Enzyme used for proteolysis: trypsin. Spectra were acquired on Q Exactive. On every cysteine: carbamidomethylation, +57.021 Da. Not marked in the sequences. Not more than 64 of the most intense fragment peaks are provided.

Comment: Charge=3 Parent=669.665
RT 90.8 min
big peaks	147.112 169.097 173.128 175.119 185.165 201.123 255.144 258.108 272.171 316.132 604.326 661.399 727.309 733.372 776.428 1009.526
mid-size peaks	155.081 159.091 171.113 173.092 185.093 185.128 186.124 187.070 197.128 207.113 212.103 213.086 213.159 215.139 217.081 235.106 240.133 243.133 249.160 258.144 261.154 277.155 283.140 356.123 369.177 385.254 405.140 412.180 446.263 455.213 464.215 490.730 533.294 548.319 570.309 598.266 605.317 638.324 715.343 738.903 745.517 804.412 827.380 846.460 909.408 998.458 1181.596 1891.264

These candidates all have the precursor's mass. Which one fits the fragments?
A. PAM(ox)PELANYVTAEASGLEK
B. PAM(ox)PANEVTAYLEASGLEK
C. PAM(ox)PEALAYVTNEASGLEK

B fits best.

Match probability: 99%
Peak annotations: 733.37 -> y7, 147.11 -> y1, 316.13 -> b3, 727.31 -> b7, 1009.53 -> y9, 169.10 -> b2, 604.33 -> y6, 258.14 -> y2-H2O, 533.29 -> y5, 446.26 -> y4, 1181.60 -> y11, 846.46 -> y8, 283.14 -> int. PAN, 998.46 -> b10, 909.41 -> b9-H2O, 412.18 -> int. PANE, 598.27 -> b6